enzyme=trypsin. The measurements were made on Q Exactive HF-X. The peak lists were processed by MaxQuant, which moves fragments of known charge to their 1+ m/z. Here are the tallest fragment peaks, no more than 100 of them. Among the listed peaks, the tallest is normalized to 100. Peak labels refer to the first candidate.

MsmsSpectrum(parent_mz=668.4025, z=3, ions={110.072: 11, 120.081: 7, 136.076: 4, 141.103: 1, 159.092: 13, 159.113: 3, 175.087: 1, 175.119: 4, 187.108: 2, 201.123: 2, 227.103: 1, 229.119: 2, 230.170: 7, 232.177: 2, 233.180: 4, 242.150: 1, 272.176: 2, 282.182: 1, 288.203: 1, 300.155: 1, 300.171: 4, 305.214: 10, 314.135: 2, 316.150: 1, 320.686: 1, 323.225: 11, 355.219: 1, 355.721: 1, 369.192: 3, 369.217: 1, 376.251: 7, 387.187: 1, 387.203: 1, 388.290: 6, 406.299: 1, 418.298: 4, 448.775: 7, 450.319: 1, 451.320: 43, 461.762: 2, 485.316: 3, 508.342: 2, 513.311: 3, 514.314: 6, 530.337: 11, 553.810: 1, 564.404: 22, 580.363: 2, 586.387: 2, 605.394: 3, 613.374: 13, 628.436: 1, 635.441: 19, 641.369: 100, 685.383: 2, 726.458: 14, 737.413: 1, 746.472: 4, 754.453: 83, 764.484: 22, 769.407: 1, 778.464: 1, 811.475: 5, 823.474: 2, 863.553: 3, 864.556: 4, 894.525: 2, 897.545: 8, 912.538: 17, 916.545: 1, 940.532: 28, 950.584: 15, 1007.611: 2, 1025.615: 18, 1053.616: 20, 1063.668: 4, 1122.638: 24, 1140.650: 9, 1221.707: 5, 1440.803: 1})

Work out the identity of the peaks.
110.07 [Imm-H]; 159.09 [Imm-W]; 159.11 [SV-CO internal]; 187.11 [SV internal]; 201.12 [LS internal]; 229.12 [VE internal]; 242.15 [QL internal]; 272.18 [LW-CO internal]; 300.16 [VEA internal]; 300.17 [LW internal]; 305.21 [cleaved tag]; 316.15 [SVE internal]; 369.19 [WLS-H2O internal]; 369.22 [b4-NH3++]; 376.25 [b1+]; 387.19 [SVEA internal]; 387.20 [WLS internal]; 451.32 [y1+]; 461.76 [b5-H2O++]; 485.32 [a2+]; 513.31 [b2+]; 564.40 [y2+]; 613.37 [a3+]; 635.44 [y3+]; 641.37 [b3+]; 726.46 [a4+]; 746.47 [y4-H2O+]; 754.45 [b4+]; 764.48 [y4+]; 863.55 [y5+]; 912.54 [a5+]; 940.53 [b5+]; 950.58 [y6+]; 1025.62 [a6+]; 1053.62 [b6+]; 1063.67 [y7+]; 1122.64 [b7-H2O+]; 1140.65 [b7+]; 1221.71 [b8-H2O+]

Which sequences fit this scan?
{"(+304.21)-AHQLWLSVEALK(+304.21)": 0.99}

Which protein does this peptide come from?
MICOS complex subunit MIC60 (IMMT, A0A9F2RAL8), residues 570 to 581.

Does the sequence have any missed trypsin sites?
No, none.